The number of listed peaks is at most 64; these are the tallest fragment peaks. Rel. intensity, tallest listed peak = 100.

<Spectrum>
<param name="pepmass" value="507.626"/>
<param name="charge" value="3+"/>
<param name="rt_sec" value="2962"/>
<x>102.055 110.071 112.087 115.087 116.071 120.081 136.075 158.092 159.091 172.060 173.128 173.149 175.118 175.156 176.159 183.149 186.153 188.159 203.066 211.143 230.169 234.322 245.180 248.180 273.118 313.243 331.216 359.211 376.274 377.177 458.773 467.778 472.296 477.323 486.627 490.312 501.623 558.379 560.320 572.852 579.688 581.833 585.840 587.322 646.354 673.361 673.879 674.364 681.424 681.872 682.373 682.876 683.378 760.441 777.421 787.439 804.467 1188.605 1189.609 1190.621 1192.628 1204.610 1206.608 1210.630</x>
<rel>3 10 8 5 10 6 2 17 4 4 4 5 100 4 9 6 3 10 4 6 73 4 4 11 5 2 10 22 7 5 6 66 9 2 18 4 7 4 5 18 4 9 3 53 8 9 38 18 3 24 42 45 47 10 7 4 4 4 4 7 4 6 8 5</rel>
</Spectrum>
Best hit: [+229.1629]-ELDSLK[+229.1629]SDR [near certain, 99%]
Chemical formula: C59[13C]8H115N15[15N]2O22
Calculated mass: 1519.8612 Da
Share of listed intensity explained: 54%
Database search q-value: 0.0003
Species: Mus musculus
Order not fixed by the main ion series: S4-L5, S7-D8
Ion assignments: 102.055 [imm(E)], 112.087 [imm(R-NH3)], 158.092 [y1-NH3], 175.118 [y1], 203.066 [int DS], 230.169 [intact tag], 273.118 [y2-NH3], 331.216 [a1], 359.211 [b1], 377.177 [y3], 458.773 [y6-H2O++], 467.778 [y6++], 472.296 [b2], 501.623 [precursor-H2O+++], 558.379 [int SLK[+229.1629]], 560.320 [int K[+229.1629]SD], 572.852 [b6++], 581.833 [y8++], 587.322 [b3], 673.879 [b8++], 787.439 [b5]

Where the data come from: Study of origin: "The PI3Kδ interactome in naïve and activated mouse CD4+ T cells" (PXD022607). This one is from Mus musculus. Sample conditions: material: CD4+ T cell blasts; extract: streptavidin affinity purification; mixed: p110δ-AviTag vs control pull-down, unstimulated vs TCR-stimulated. The protease here was trypsin. The spectra come from Q Exactive Plus, and fragmentation was by HCD.